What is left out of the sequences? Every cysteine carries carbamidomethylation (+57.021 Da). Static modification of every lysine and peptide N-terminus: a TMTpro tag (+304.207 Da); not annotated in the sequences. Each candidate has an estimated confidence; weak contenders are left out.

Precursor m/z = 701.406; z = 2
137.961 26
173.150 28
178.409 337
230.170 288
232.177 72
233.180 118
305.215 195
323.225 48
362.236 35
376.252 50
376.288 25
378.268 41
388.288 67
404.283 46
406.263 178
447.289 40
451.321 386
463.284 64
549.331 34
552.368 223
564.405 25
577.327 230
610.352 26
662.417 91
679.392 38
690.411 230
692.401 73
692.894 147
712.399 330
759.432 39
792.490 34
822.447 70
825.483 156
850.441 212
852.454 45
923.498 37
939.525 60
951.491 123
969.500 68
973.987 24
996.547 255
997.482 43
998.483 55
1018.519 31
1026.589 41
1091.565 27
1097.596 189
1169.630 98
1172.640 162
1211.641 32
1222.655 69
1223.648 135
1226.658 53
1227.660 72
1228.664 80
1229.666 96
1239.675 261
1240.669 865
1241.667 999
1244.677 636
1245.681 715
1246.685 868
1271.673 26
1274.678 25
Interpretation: TGNLCTK
Match probability: 0.99
Molecular formula: C47[13C]14H106N12[15N]4O18S
Protein: Vacuolar protein sorting-associated protein 29 (VPS29, Q9UBQ0)
Taxon: Homo sapiens
Observed mass: 1400.797 Da
Residues the ladder does not order: none
What each peak is:
451.321: y1
552.368: y2
712.399: y3
825.483: y4
939.525: y5
996.547: y6
406.263: b1
463.284: b2
577.327: b3
690.411: b4
850.441: b5
951.491: b6
378.268: a1
549.331: a3
662.417: a4
822.447: a5
923.498: a6
692.401: precursor-H2O^2
692.894: precursor-NH3^2
305.215: intact tag

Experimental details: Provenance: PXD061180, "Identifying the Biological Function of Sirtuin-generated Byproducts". This one is from Homo sapiens. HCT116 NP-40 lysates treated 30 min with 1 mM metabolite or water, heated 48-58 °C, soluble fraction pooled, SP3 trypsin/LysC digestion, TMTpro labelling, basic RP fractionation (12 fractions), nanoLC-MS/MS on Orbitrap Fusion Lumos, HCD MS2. Recorded for this sample: strain: HCT116; material: cell lysate; extract: soluble fraction after 48-58 °C heat gradient; multiplexed treatments: water control, O-acetyl-ADP-ribose, ADP-ribose, nicotinamide, NAD, AMP (1 mM each). Proteolysis: trypsin. The instrument was Orbitrap Fusion Lumos, and the fragmentation method was HCD.